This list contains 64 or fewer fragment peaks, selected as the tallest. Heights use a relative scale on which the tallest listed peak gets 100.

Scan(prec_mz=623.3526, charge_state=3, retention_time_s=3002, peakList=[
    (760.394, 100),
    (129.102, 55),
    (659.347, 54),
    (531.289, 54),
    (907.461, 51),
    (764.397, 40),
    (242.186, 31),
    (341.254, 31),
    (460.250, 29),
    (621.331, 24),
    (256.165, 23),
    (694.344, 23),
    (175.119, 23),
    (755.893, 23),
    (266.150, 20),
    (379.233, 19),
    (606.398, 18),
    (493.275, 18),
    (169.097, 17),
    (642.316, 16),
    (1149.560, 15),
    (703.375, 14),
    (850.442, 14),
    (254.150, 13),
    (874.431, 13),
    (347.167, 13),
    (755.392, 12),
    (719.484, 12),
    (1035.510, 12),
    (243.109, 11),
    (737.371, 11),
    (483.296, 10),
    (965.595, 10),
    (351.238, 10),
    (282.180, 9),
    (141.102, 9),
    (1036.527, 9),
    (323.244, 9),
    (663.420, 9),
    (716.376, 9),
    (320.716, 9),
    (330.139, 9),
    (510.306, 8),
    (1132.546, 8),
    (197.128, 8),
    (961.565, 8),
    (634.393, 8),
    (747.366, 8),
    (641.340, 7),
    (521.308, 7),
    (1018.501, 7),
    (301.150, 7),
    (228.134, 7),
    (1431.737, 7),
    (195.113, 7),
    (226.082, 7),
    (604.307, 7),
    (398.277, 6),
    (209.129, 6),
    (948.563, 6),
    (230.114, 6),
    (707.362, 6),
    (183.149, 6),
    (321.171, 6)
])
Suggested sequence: LKVPPAINQFTQALD(+57.02)R - high
Modifications: carbamidomethylation on D15
Formula: C84H138N24O24
Calculated mass: 1867.0316 Da
Precursor error: +2.3 ppm
Share of listed intensity explained: 71%
Bond coverage: 12 of 15
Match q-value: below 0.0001
Source protein: Large ribosomal subunit protein eL8 (RPL7A, P62424)
Organism: Homo sapiens
Precursor neutral mass: 1867.036 Da
Peak assignments: y6 at 760.394; y5 at 659.347; y4 at 531.289; y7 at 907.461; y13++ at 764.397; b2 at 242.186; b3 at 341.254; y3 at 460.250; internal PPAINQ at 621.331; y1 at 175.119; y13-NH3++ at 755.893; y4++ at 266.150; internal PPAI at 379.233; b6 at 606.398; internal PPAIN at 493.275; internal PA at 169.097; y5-NH3 at 642.316; y9 at 1149.560; y2 at 347.167; y13-H2O++ at 755.392; b7 at 719.484; y8 at 1035.510; internal NQ at 243.109; b7-H2O++ at 351.238; internal PAI at 282.180; internal PA-CO at 141.102; b3-H2O at 323.244; y2-NH3 at 330.139; y9-NH3 at 1132.546; internal VP at 197.128; y5-H2O at 641.340; y8-NH3 at 1018.501; internal TQA at 301.150; internal IN at 228.134; internal PP at 195.113; internal TQ at 230.114; y12-NH3++ at 707.362; y5-H2O++ at 321.171

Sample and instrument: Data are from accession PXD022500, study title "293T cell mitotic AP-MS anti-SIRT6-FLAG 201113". Sample source (organism): Homo sapiens. The sample: strain: HEK293T; material: cells; treatment: paclitaxel (mitotic arrest); time: mitosis; medium: DMEM with 10% fetal bovine serum; extract: anti-FLAG immunoprecipitation, in-gel digest. Proteins were proteolysed with trypsin. MS2 spectra: HCD, acquired on Q Exactive HF.